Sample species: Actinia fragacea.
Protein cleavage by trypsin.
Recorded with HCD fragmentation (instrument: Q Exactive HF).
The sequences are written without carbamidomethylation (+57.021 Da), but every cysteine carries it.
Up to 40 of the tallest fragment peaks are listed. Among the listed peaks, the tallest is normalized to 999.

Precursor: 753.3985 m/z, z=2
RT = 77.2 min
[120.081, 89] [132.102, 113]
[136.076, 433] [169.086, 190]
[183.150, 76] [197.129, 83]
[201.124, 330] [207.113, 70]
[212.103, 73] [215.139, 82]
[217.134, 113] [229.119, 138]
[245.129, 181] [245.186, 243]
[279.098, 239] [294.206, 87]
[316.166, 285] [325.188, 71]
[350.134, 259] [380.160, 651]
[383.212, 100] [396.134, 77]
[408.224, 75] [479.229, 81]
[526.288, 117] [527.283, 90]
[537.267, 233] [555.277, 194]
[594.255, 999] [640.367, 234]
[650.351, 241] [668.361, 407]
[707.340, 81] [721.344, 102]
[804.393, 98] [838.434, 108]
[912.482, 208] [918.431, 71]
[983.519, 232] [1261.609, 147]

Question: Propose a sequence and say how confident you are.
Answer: ITEGGPLPFAYDIL (almost certain)

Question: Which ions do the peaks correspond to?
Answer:
| m/z | ion |
|---|---|
| 594.255 | PFAYD internal |
| 136.076 | imm. Y |
| 668.361 | b7+ |
| 316.166 | PFA internal |
| 350.134 | AYD internal |
| 245.186 | y2+ |
| 650.351 | b7-H2O+ |
| 640.367 | a7+ |
| 537.267 | b6-H2O+ |
| 983.519 | b10+ |
| 912.482 | b9+ |
| 555.277 | b6+ |
| 1261.609 | b12+ |
| 132.102 | y1+ |
| 838.434 | y7+ |
| 527.283 | a6+ |
| 120.081 | imm. F |
| 197.129 | b2-H2O+ |
| 215.139 | b2+ |
| 707.340 | PFAYDI internal |
| 479.229 | PFAY internal |
| 212.103 | GGP internal |
| 325.188 | GGPL internal |